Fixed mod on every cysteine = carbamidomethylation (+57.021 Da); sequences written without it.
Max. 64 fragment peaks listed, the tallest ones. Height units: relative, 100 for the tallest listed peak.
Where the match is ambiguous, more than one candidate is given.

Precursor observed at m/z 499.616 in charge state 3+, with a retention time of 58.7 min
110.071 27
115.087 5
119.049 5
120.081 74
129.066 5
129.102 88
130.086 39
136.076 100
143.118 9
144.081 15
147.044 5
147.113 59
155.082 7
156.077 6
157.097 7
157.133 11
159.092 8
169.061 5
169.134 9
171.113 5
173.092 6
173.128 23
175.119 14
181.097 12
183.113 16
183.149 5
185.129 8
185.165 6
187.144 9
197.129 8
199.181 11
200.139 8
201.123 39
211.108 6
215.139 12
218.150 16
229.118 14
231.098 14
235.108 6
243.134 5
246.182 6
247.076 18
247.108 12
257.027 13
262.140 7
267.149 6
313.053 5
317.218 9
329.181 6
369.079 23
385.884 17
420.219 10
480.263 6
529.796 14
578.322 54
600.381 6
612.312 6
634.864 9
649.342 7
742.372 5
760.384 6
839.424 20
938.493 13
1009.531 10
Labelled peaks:
  129.102 y1-H2O
  130.086 y1-NH3
  147.113 y1
  200.139 y2-H2O
  201.123 a2
  211.108 b2-H2O
  218.150 y2
  229.118 b2
  317.218 y3
  385.884 y10+++
  480.263 y8++
  529.796 y9++
  578.322 y10++
  634.864 y11++
Top candidate: EVLPVDRLEEVAK, 99%
Molecular formula: C66H113N17O22 | Bonds covered: 7 of 12 | Observed mass: 1495.826 Da | Stretches of unproven order: E1-V2, D6-E10

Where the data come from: Proteins were proteolysed with trypsin. Acquired on Orbitrap Exploris 480 with HCD.